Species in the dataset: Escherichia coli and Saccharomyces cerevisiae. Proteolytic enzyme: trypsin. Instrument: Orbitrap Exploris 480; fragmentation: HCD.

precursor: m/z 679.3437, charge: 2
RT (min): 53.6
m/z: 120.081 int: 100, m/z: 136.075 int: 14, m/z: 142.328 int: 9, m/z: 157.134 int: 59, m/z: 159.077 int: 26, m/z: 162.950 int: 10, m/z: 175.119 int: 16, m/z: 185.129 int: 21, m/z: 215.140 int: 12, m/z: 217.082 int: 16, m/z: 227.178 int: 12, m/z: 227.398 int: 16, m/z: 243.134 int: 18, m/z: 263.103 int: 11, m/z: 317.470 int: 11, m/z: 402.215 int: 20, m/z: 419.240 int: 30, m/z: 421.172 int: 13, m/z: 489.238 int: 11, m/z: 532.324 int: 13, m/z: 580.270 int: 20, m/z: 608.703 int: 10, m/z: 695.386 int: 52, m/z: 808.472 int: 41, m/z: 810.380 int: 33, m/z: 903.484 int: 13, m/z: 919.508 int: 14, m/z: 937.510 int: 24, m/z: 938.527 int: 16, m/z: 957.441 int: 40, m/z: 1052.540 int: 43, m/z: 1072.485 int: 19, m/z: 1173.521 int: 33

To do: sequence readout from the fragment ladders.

Given a precursor m/z of 679.3437 and a charge of 2+, the neutral mass equals 1356.673 Da.

Beginning at water plus a proton (19.018), read the y ions from the C-terminus:
y1 175.119: +156.101 = R
y3 419.240: +244.121 = a gap that fits F + P, or L/I + M (order open)
y4 532.324: +113.084 = L/I
y5 695.386: +163.062 = Y
y6 808.472: +113.086 = L/I
y7 937.510: +129.038 = E
y8 1052.540: +115.030 = D
Spacing between the final y ion and MH+: 305.14 = an unassigned stretch

b series (read from the N-terminus; start 1.007, a proton):
b2 159.077: +158.070 = a gap that fits A + S, or G + T (order open)
b4 421.172: +262.095 = a gap that fits D + F, or M + M (order open)

Between the cleavages of b 159.077 and y 1052.540, by the precursor mass: 147.07 = F

What the steps support is {158.070}FDELYL{244.121}R; they leave the rest open. Any L could be I.

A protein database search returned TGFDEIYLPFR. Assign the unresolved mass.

The gap of 158.070 is TG, calculated 158.069.
The gap of 244.121 is PF, calculated 244.121.
Whole peptide: calculated 1356.671 Da, measured 1356.673.

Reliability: high
Peak labels: 120.081 imm. F, 695.386 y5, 1052.540 y8, 808.472 y6, 419.240 y3, 159.077 b2, 937.510 y7, 402.215 y3-17, 243.134 internal EI, 175.119 y1, 136.075 imm. Y, 919.508 y7-18, 421.172 b4, 532.324 y4, 215.140 internal EI-28, 263.103 internal FD